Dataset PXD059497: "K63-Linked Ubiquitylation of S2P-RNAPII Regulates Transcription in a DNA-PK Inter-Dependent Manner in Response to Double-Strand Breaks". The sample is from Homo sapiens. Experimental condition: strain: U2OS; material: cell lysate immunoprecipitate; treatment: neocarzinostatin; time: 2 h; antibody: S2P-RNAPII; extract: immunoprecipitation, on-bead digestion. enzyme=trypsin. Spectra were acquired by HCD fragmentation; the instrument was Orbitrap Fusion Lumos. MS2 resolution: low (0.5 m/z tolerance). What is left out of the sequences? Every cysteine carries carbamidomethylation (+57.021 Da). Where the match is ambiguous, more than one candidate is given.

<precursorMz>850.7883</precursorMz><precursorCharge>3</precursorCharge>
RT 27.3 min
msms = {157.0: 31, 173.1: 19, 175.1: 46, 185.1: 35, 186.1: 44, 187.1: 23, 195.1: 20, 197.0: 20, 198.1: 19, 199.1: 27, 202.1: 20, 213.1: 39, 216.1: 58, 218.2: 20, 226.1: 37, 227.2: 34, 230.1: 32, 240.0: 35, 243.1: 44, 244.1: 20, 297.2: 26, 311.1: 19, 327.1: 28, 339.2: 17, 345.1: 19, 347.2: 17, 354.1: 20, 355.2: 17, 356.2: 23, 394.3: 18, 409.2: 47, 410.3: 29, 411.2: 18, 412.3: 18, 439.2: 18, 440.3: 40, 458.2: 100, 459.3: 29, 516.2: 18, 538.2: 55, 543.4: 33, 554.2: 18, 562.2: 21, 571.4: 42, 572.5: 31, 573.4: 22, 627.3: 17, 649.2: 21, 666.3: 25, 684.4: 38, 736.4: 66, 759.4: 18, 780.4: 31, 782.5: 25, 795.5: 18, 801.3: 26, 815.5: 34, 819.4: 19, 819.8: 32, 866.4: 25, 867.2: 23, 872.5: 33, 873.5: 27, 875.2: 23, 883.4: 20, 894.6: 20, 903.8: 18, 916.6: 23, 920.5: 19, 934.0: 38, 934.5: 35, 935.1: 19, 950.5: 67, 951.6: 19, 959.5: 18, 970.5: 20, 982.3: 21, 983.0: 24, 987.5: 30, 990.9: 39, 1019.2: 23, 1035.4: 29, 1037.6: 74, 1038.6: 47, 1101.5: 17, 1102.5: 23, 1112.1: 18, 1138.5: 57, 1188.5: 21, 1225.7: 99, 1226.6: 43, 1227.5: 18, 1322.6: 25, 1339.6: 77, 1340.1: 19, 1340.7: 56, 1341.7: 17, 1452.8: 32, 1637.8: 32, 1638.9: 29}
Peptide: ISKEILTQGQINSTSGLNKESFR (99%)
Elemental formula: C109H184N32O38
Calculated monoisotopic mass: 2549.3449 Da
Precursor error: -0.7 ppm
Backbone bonds with an ion: 17 of 22
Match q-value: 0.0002
Residues the ladder does not order: I1-E4, G16-L17, S21-F22
Identified fragments: 173.1: a2, 175.1: y1, 311.1: b3-18, 409.2: y3, 458.2: b4, 459.3: b4 iso1, 538.2: y4, 571.4: b5, 666.3: y5, 684.4: b6, 780.4: y6, 819.8: y15^2, 883.4: y16^2, 934.0: y17^2, 950.5: y8, 951.6: y8 iso1, 970.5: b9, 990.9: y18^2, 1037.6: y9, 1038.6: y9 iso1, 1138.5: y10, 1188.5: b22^2, 1225.7: y11, 1226.6: y11 iso1, 1322.6: y12-17, 1339.6: y12, 1452.8: y13, 1637.8: y15, 1638.9: y15 iso1